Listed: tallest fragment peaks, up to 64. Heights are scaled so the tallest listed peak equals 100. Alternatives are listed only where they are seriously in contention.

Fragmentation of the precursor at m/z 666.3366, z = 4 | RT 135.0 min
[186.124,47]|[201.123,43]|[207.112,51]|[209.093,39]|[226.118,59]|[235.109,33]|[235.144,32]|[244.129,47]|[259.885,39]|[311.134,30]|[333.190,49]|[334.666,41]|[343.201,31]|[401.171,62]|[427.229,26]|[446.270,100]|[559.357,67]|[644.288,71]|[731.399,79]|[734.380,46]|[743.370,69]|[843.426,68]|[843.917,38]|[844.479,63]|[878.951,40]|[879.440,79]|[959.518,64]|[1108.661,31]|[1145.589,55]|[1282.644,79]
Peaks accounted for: 446.270 [y4]; 731.399 [y7]; 1282.644 [y11]; 644.288 [b6]; 743.370 [b7]; 843.426 [y14²⁺]; 559.357 [y5]; 959.518 [y9]; 844.479 [y8]; 226.118 [b2-H2O]; 1145.589 [y10]; 207.112 [internal-YA-CO]; 333.190 [y3]; 244.129 [b2]; 734.380 [y12²⁺]; 201.123 [internal-IS]; 878.951 [y15²⁺]; 235.109 [internal-YA]; 343.201 [b3]
Assignment: DKVGEDVYAAFK[+57.0215]HWDLGDIISAR [75%]; alternatively DKVGEDVYAAFKH[+57.0215]WDLGDIISAR [15%]
Localization is not certain.
Organism: Cupriavidus metallidurans; Observed mass: 2661.317 Da

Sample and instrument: Sample: Cupriavidus metallidurans CH34. The sample: medium: Tris-buffered mineral salt medium with sodium gluconate. The proteins underwent trypsin digestion. Measured on Orbitrap Exploris 480 (HCD).